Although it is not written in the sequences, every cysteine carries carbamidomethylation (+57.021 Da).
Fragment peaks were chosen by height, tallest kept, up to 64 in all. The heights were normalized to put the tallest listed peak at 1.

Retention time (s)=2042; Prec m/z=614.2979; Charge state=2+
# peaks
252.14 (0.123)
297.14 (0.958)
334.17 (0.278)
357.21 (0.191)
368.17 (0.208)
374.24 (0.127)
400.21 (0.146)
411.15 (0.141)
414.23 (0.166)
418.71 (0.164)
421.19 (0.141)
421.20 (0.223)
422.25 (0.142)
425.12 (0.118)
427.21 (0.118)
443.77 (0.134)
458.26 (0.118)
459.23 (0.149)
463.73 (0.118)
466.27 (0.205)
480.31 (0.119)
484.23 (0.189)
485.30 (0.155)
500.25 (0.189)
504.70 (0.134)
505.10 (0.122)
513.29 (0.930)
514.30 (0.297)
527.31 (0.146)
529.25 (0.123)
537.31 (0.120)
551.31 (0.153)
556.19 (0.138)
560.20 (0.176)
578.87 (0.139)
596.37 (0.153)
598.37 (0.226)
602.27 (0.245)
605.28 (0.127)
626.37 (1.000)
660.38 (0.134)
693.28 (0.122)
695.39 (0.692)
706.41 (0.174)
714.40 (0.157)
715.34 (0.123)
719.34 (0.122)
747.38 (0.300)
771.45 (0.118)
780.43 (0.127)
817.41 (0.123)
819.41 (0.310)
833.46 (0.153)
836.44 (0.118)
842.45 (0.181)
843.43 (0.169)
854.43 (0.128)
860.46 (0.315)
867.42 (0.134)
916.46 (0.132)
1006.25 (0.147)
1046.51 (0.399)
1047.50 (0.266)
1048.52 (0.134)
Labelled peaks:
252.14	b3-H2O
297.14	y2
357.21	a4
368.17	y3
513.29	b5
514.30	b5 iso1
602.27	y5
605.28	prec-H2O++
626.37	b6
695.39	b7-H2O
715.34	y6
842.45	b8-H2O
860.46	b8
1046.51	b10
1047.50	b10 iso1
Candidates:
* IVGDQISFADY - very strong
Mods: none; Formula: C56H82N12O19; Explained intensity: 44%; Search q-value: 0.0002; Source protein: Glutathione S-transferase P (GSTP1, P09211); Protein positions: 144-154; Protein's organism: Homo sapiens

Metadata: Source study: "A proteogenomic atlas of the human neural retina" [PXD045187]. The sample material stems from Homo sapiens. Proteogenomic atlas of the healthy human neural retina, combining long-read RNA sequencing, whole-genome sequencing and shotgun proteomics to find novel transcript and protein isoforms. Neural retina from three donors without visual impairment was digested with several proteases to maximise coverage and searched against a custom database of predicted novel open reading frames. Recorded for this sample: material: neural retina; clinical group: healthy (no visual impairment). Protease for the digest: chymotrypsin. The measurements were made on timsTOF Pro 2. Expect fragment mass errors of up to 0.5 m/z.